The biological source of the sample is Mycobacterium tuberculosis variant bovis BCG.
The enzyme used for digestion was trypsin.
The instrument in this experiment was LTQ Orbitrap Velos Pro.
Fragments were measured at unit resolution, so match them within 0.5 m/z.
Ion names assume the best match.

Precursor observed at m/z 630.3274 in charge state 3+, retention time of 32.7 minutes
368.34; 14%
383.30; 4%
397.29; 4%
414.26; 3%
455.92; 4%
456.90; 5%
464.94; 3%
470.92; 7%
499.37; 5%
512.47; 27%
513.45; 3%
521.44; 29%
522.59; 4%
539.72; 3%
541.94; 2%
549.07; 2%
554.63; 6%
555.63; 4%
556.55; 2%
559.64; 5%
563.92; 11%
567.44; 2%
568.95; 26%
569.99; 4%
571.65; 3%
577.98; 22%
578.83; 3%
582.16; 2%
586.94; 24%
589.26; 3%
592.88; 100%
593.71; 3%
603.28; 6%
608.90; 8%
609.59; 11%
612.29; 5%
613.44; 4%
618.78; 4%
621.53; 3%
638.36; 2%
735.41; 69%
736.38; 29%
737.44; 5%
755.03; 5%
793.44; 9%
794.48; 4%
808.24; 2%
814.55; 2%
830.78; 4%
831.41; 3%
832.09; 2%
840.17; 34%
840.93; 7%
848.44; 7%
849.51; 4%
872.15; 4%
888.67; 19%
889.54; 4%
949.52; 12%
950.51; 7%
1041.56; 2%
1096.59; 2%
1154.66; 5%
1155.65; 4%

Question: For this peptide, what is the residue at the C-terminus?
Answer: Lysine [K].

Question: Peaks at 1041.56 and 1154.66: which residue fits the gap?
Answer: With a residue mass of 113.08, leucine or isoleucine (L/I) matches the gap of 113.10.

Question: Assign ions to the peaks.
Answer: 567.44 = y5 | 735.41 = y7 | 368.34 = y7++ | 848.44 = y8 | 949.52 = y9 | 1096.59 = y10 | 755.03 = y13++ | 840.17 = y15++ | 888.67 = y16++ | 592.88 = y16+++ | 793.44 = b7 | 470.92 = b8++ | 1041.56 = b9 | 521.44 = b9++ | 1154.66 = b10 | 577.98 = b10++ | 872.15 = b16++ | 512.47 = b9-H2O++ | 568.95 = b10-H2O++ | 736.38 = y7 iso1 | 794.48 = b7 iso1 | 849.51 = y8 iso1 | 950.51 = y9 iso1 | 1155.65 = b10 iso1

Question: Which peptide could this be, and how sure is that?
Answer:
* LPGIM(+15.99)QHFTIPASAFDK	confident

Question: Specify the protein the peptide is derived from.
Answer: Glutamine synthetase (glnA1, P9WN39), residues 28 to 44.